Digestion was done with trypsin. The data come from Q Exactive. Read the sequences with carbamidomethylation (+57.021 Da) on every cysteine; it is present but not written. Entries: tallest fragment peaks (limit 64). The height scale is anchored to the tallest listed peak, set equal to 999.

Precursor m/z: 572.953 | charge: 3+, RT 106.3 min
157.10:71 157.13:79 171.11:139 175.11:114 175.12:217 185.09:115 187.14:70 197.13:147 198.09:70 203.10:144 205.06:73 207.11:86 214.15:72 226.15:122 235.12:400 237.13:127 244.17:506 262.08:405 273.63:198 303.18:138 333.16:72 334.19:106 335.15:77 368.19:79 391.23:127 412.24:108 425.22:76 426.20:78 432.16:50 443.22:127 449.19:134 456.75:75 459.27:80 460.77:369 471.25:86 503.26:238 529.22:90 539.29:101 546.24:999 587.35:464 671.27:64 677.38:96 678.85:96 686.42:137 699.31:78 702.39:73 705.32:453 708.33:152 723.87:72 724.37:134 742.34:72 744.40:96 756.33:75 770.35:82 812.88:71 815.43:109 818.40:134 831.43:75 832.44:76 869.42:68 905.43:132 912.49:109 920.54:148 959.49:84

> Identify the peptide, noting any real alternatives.
GGM[Oxidation]VAYSDPHVPVFPK
Estimated confidence: secure

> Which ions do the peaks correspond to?
m/z 244.17: y2
m/z 391.23: y3
m/z 587.35: y5
m/z 686.42: y6
m/z 412.24: y7(2+)
m/z 460.77: y8(2+)
m/z 678.85: y12(2+)
m/z 262.08: b3
m/z 226.15: y2-H2O
m/z 198.09: b3-CH4SO
m/z 368.19: b5-CH4SO
m/z 334.19: int PHV
m/z 677.38: int PHVPVF

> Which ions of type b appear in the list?
b3.

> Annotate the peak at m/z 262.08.
The peak at m/z 262.08 comes from b3, that is, the first 3 residues (GGM), charge 1+.